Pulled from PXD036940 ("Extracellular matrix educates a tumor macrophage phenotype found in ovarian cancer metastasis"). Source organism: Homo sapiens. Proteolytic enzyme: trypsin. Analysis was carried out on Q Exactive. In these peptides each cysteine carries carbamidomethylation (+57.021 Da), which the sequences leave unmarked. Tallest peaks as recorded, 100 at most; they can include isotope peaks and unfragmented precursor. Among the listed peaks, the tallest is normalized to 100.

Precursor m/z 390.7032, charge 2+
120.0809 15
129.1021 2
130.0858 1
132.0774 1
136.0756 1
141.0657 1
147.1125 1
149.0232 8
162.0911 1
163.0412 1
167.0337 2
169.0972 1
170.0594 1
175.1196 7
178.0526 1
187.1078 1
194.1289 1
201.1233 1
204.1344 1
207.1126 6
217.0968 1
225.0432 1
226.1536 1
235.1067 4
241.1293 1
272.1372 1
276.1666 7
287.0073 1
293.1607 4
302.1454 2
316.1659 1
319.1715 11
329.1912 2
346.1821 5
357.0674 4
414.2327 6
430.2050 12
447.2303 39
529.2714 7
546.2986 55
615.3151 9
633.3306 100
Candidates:
1. FSVQGSR (prob. 99%)
Error: -1.0 ppm | Share of listed intensity explained: 84% | Backbone bonds with an ion: 5 of 6 | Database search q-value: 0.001 | Protein match: Amine oxidase [copper-containing] 3 (AOC3, Q16853) | Protein positions: 323-329 | Organism: Homo sapiens | Residues whose order the peaks leave open: G5-S6
Explained peaks: 120.08 [immonium F], 169.10 [int SV-H2O], 175.12 [y1], 187.11 [int SV], 207.11 [a2], 217.10 [b2-H2O], 235.11 [b2], 302.15 [y3-NH3], 316.17 [b3-H2O], 319.17 [y3], 430.21 [y4-NH3], 447.23 [y4], 529.27 [y5-NH3], 546.30 [y5], 615.32 [y6-H2O], 633.33 [y6]